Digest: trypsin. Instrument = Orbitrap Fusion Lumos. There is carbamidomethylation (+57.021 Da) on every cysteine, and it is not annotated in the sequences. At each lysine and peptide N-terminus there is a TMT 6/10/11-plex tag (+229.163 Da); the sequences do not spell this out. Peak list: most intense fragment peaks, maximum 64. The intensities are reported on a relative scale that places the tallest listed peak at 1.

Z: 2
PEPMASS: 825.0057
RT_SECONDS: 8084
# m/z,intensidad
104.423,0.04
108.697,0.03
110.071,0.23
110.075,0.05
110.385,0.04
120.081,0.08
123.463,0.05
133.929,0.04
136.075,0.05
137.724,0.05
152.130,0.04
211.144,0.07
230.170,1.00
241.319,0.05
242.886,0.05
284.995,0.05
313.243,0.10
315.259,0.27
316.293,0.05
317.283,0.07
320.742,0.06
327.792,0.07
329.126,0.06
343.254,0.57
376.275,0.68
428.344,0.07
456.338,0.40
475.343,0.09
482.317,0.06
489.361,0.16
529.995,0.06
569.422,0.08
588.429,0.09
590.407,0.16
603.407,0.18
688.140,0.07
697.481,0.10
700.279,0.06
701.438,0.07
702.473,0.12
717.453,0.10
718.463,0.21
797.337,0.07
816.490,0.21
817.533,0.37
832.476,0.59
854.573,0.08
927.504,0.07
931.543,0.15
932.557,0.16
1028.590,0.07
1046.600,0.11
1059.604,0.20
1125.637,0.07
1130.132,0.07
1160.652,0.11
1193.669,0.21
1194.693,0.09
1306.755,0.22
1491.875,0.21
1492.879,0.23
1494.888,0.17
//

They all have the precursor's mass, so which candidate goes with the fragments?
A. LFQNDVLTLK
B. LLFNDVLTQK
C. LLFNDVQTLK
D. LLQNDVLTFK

C

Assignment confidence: 0.99
Ion assignments: 120.081: Imm-F, 230.170: intact tag, 315.259: a1+, 343.254: b1+, 376.275: y1+, 428.344: a2+, 456.338: b2+, 489.361: y2+, 590.407: y3+, 603.407: b3+, 701.438: y4-NH3+, 717.453: b4+, 718.463: y4+, 816.490: p-NH3++, 817.533: y5+, 832.476: b5+, 931.543: b6+, 932.557: y6+, 1028.590: y7-H2O+, 1046.600: y7+, 1059.604: b7+, 1160.652: b8+, 1193.669: y8+, 1306.755: y9+